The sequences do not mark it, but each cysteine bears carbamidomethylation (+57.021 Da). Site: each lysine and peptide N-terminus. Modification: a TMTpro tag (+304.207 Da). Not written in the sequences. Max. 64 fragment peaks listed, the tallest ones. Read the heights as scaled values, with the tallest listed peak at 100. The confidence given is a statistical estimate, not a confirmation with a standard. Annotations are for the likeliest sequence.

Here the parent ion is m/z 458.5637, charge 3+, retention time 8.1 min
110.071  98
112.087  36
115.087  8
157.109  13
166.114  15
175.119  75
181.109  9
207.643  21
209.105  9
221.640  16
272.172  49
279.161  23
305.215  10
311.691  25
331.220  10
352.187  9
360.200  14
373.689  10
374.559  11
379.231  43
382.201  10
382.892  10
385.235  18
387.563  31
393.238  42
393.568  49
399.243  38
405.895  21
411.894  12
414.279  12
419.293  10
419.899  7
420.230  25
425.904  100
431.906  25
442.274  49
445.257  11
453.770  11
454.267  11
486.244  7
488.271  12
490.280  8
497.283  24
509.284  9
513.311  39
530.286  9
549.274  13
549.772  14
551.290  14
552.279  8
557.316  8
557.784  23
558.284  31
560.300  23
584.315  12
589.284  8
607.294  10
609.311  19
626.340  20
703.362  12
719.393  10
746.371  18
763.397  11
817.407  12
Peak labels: 175.119 is y1 +R; 331.220 is y2 +R; 166.114 is y2++; 557.316 is y4 +PE; 279.161 is y4++; 442.274 is b1 +H; 221.640 is b1++; 513.311 is b2 +A; 157.109 is y1-H2O; 626.340 is y5-H3PO4; 763.397 is y6-H3PO4; 382.201 is y6-H3PO4++; 719.393 is b4-H3PO4; 360.200 is b4-H3PO4++; 414.279 is a1; 425.904 is precursor-H3PO4+++; 110.071 is immonium H; 112.087 is immonium R-NH3; 305.215 is whole tag
What it could be:
1. HAHS[Phospho]PERR (99%)
Formula: C48[13C]7H90N19[15N]2O18P | Theoretical neutral mass: 1372.6686 Da | Precursor error: +0.5 ppm | Cleavages seen: 5 of 7 | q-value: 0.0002 | Precursor neutral mass: 1372.669 Da

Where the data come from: Sample from Homo sapiens. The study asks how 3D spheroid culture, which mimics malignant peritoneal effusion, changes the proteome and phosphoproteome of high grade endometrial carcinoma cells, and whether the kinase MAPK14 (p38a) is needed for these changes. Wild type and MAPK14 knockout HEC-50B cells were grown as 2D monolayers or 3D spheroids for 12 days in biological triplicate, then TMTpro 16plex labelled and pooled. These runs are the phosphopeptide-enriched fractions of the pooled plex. Sample conditions: strain: HEC-50B; material: cells; time: 12 days culture; extract: phosphopeptides (Fe-NTA enrichment); mixed conditions: wild type and MAPK14 knockout, 2D monolayer and 3D spheroid; fraction: 4. Digestion of the proteins employed trypsin. Fragmentation by HCD; spectra measured on Orbitrap Exploris 480.